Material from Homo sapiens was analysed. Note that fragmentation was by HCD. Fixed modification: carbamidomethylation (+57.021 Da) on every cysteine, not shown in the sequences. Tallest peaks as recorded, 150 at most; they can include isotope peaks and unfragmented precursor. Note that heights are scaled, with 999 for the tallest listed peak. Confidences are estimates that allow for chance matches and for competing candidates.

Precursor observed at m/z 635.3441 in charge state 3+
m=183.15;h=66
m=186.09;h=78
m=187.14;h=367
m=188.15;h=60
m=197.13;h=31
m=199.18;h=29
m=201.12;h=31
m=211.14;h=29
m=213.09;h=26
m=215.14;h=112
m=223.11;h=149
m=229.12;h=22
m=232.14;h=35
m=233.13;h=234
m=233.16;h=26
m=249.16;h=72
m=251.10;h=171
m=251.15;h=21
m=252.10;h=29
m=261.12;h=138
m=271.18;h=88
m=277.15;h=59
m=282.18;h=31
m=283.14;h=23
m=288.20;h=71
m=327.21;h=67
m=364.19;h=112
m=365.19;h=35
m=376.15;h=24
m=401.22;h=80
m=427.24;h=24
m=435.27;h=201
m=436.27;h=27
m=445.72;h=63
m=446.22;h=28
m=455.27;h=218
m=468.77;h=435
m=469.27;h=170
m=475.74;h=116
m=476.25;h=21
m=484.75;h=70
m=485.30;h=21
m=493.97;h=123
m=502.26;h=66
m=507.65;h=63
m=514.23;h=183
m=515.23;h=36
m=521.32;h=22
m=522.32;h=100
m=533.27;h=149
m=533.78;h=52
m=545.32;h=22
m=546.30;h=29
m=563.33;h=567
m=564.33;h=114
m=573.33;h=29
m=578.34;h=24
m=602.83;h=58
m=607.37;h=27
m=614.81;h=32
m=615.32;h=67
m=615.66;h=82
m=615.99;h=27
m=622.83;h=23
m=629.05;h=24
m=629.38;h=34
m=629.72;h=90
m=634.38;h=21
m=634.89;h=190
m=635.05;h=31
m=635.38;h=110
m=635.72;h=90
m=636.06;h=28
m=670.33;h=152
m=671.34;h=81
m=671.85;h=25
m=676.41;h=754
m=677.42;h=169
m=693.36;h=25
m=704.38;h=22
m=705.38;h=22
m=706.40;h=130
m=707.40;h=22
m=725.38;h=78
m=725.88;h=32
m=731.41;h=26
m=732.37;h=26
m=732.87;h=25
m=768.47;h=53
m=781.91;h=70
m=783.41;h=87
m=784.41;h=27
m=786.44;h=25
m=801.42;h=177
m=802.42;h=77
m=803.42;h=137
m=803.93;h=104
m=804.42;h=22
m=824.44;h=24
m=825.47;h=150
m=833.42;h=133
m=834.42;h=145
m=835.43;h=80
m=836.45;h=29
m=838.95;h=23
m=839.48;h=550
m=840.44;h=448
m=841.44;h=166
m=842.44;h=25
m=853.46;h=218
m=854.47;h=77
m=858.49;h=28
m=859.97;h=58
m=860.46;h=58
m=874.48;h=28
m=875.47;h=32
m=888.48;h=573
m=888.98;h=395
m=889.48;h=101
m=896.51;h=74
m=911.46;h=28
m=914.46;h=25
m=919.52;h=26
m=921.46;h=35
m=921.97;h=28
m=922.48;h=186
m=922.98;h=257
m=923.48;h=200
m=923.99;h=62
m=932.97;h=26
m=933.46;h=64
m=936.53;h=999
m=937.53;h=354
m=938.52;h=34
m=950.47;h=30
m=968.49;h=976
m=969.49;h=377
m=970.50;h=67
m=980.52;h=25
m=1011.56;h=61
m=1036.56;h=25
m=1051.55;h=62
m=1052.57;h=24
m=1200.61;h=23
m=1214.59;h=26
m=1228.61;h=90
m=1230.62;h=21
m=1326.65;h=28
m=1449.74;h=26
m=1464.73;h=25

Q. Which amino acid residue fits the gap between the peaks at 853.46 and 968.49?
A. They sit 115.03 apart, and that matches aspartate (D) (residue mass 115.03).

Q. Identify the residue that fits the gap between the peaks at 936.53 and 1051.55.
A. Gap of 115.02 observed, consistent with residue mass 115.03 for aspartate (D).

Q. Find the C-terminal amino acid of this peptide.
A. R, that is, arginine.

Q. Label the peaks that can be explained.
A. 288.20 (y2); 435.27 (y3); 563.33 (y4); 676.41 (y5); 839.48 (y6); 936.53 (y7); 468.77 (y7++); 1051.55 (y8); 1449.74 (y12); 725.38 (y12++); 803.42 (y13++); 859.97 (y14++); 888.48 (y15++); 186.09 (b3); 455.27 (b5); 706.40 (b8); 853.46 (b9); 427.24 (b9++); 968.49 (b10); 484.75 (b10++); 533.27 (b11++); 1228.61 (b12); 614.81 (b12++); 271.18 (y2-NH3); 546.30 (y4-NH3); 836.45 (b9-NH3); 950.47 (b10-H2O); 475.74 (b10-H2O++); 825.47 (a9); 1200.61 (a12); 213.09 (int DP); 233.13 (int PY-CO); 249.16 (int YL-CO); 261.12 (int PY); 277.15 (int YL); 327.21 (int GLR); 376.15 (int DPY); 514.23 (int PPGFD); 436.27 (y3 13C); 469.27 (y7++ 13C); 476.25 (b10-H2O++ 13C); 515.23 (int PPGFD 13C); 564.33 (y4 13C); 677.42 (y5 13C); 707.40 (b8 13C); 725.88 (y12++ 13C); 803.93 (y13++ 13C); 804.42 (y13++ 13C2); 854.47 (b9 13C); 860.46 (y14++ 13C); 888.98 (y15++ 13C); 889.48 (y15++ 13C2); 937.53 (y7 13C); 969.49 (b10 13C); 970.50 (b10 13C2)

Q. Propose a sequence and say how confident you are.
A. GAGLRPPGFDPYLQFLR
Posterior probability: 99%